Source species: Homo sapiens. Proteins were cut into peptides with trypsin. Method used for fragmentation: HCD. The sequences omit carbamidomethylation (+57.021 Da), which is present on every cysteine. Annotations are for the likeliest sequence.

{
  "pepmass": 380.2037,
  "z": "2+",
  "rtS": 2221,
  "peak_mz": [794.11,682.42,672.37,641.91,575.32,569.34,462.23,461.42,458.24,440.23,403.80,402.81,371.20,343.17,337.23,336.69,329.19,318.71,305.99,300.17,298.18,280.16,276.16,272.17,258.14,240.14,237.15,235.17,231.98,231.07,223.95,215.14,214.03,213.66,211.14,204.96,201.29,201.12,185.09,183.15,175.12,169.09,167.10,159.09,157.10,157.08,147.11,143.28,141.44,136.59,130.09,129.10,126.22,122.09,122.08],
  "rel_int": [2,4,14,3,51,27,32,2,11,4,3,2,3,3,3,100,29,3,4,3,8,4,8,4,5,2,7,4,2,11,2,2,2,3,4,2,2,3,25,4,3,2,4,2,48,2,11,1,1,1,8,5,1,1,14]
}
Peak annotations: 336.69 is y5++, 575.32 is y4+, 157.10 is a2+, 462.23 is y3+, 185.09 is b2+, 672.37 is y5+, 147.11 is y1+, 130.09 is y1-NH3+, 276.16 is y2+, 298.18 is b3+, 258.14 is y2-H2O+, 129.10 is y1-H2O+, 183.15 is int. PL-CO, 211.14 is int. PL, 280.16 is b3-H2O+, 272.17 is int. LW-CO, 371.20 is precursor-H2O++, 300.17 is int. LW, 159.09 is imm W
Possible peptides:
1. SPLWEK, probability 99%
Modified residues: none
Chemical formula: C36H54N8O10
Monoisotopic mass: 758.3963 Da
Precursor error: -4.5 ppm
Share of listed intensity explained: 66%